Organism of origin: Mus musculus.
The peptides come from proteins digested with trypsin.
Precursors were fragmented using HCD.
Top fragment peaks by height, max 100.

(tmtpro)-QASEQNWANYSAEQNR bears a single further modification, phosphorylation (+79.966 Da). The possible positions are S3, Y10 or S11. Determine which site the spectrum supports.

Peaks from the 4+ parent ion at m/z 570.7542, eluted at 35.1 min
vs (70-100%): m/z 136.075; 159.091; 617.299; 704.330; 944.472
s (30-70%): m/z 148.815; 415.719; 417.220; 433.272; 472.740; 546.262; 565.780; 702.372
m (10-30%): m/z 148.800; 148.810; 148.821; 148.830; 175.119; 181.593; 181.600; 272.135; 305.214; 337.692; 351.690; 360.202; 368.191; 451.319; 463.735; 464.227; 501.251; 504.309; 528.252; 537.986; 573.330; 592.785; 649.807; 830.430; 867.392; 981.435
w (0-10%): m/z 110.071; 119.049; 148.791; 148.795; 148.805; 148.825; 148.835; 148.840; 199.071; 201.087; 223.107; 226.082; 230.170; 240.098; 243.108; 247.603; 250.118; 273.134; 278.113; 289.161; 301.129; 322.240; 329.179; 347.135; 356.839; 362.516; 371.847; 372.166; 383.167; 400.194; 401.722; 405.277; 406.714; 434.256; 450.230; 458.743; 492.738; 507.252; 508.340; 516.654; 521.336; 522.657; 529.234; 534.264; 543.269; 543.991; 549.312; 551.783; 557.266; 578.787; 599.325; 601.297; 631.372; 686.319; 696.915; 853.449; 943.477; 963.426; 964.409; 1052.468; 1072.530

Checked against y7 at 867.392, y8 at 981.435 and y9 at 1052.468: S3 fits, no fit for Y10. There is a fit between y6 at 704.330, y7 at 867.392 and y8 at 981.435 and S3, and none between y6 at 704.330, y7 at 867.392 and y8 at 981.435 and S11. Site assignment: S3 ((tmtpro)-QAS(ph)EQNWANYSAEQNR).

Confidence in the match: 99%
Peaks accounted for: 136.075 Imm-Y, 159.091 Imm-W, 175.119 y1, 201.087 int(AE), 243.108 int(QN), 250.118 int(NY-CO), 272.135 y2-NH3, 273.134 int(NW-CO), 278.113 int(NY), 289.161 y2, 301.129 int(NW), 305.214 cleaved tag, 372.166 int(NWA), 400.194 y3-NH3, 405.277 a1, 417.220 y3, 433.272 b1, 504.309 b2, 528.252 y4-H2O, 529.234 y4-NH3, 546.262 y4, 573.330 b3-H3PO4, 617.299 y5, 686.319 y6-H2O, 702.372 b4-H3PO4, 704.330 y6, 830.430 b5-H3PO4, 867.392 y7, 944.472 b6-H3PO4, 963.426 y8-H2O, 964.409 y8-NH3, 981.435 y8, 1052.468 y9